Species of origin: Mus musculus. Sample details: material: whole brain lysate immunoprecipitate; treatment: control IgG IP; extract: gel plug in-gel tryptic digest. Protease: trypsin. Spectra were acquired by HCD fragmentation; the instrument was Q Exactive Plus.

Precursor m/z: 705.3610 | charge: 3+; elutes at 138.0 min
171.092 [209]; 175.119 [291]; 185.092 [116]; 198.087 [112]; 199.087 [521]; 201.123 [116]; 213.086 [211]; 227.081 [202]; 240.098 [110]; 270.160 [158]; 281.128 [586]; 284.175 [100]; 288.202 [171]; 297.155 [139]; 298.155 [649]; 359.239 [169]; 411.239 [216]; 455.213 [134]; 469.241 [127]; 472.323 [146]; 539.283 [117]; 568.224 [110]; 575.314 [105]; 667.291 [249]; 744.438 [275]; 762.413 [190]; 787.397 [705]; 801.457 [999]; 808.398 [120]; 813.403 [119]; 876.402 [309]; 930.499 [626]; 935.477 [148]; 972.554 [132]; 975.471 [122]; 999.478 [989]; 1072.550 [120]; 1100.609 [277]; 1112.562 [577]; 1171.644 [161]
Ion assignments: 175.12 = y_1 +R; 288.20 = y_2 +L; 575.31 = y_5 +ASE; 876.40 = y_8 +GDE; 975.47 = y_9 +V; 297.16 = b_3 +[Delta:H(2)C(2)]-VGN; 539.28 = b_5 +IE
Top candidate: [Delta:H(2)C(2)]-VGNIEIKDLMVGDEASELR (confidence 0.35)